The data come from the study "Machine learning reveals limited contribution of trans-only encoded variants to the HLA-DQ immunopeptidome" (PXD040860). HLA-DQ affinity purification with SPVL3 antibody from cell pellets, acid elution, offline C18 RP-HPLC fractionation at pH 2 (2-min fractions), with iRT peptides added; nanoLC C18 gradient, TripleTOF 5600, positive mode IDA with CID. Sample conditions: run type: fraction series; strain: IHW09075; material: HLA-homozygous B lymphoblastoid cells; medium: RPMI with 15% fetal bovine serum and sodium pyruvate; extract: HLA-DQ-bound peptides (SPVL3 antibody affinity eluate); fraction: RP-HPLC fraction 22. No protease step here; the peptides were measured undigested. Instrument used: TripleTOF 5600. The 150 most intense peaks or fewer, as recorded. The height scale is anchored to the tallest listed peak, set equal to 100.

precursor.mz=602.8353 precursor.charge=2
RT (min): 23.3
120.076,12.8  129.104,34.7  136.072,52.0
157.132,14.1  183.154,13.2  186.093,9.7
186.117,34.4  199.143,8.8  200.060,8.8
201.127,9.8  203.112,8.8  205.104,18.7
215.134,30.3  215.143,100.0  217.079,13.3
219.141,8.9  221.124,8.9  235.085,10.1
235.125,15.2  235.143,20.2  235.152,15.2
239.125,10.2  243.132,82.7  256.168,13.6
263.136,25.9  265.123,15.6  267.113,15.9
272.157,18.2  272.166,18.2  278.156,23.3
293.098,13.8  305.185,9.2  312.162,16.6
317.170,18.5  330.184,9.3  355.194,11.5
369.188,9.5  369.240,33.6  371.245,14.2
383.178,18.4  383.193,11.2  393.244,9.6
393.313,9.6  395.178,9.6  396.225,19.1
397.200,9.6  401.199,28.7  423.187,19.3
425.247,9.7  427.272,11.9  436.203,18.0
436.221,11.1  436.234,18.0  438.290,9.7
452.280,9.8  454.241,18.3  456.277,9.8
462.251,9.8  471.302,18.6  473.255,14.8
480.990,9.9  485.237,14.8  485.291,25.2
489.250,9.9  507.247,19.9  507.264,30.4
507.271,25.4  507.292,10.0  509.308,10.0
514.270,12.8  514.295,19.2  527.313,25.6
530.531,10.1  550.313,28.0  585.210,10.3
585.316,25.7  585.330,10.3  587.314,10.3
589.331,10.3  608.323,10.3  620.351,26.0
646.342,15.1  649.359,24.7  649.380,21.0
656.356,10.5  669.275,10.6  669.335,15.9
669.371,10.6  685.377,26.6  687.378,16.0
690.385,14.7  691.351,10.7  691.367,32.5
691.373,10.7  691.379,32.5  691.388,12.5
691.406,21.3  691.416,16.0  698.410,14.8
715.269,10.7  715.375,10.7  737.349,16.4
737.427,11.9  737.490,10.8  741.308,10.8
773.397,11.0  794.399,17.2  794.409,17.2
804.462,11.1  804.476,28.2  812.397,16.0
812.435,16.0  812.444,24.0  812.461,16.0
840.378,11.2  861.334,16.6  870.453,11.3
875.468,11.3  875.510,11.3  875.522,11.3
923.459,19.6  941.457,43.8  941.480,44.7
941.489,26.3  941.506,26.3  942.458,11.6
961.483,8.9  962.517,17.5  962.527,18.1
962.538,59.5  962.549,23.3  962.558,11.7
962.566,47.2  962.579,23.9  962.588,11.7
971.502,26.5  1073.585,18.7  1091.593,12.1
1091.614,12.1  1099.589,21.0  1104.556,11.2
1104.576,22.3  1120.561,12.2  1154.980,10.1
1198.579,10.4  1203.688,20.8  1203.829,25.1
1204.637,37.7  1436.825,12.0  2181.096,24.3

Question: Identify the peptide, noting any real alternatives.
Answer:
  LESAIAIATGKM - 0.99

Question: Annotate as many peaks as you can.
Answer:
215.143,a2
243.132,b2
256.168,internal-AIA
272.166,internal-SAI
278.156,y2
312.162,b3-H2O
317.170,y3-H2O
383.193,b4-H2O
401.199,b4
436.234,y4
473.255,y10-NH3++
489.250,y5-H2O
507.264,y5
514.295,b5
585.316,b6
620.351,y6
691.379,y7
698.410,b7
804.476,y8
875.510,y9
962.538,y10
1073.585,y11-H2O
1091.593,y11

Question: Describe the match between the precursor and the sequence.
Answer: The theoretical m/z is 602.8339, which gives an error of +2.3 ppm.

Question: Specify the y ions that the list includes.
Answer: y2, y4, y5, y6, y7, y8, y9, y10 and y11.

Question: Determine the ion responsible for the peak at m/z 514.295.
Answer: Peak m/z 514.295 -> b5: the first 5 residues (LESAI), charge 1+.

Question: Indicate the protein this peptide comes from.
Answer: Pro-cathepsin H (CTSH, P09668), residues 150 to 161.